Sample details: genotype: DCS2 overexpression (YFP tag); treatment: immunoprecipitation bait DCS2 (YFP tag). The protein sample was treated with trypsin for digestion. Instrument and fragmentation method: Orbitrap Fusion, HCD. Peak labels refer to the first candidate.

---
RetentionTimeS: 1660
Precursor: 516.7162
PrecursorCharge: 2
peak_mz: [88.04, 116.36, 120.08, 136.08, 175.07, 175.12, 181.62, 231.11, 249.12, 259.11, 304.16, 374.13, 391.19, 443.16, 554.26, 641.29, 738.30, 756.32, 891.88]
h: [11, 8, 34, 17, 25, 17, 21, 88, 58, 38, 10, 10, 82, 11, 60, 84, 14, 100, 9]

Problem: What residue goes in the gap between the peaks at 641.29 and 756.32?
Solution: Gap 115.03: aspartate (D), residue mass 115.03.

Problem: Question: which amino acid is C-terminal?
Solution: Residue: arginine (R).

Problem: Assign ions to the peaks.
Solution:
y1 +R: 175.12
y2 +E: 304.16
y3 +S: 391.19
y4 +Y: 554.26
y5 +S: 641.29
y6 +D: 756.32
y6-H2O: 738.30
b2-H2O: 259.11
a2: 249.12
Imm-D: 88.04
Imm-F: 120.08
Imm-Y: 136.08

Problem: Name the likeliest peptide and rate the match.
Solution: {"EFDSYSER": "confident"}

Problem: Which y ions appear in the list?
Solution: y1, y2, y3, y4, y5 and y6.

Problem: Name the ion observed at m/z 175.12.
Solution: That's y1 at m/z 175.12, in other words the last residue (R), charge 1+.

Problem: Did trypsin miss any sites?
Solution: Missed cleavages: none.

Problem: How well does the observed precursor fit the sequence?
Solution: -1.7 ppm, based on a calculated m/z of 516.7171.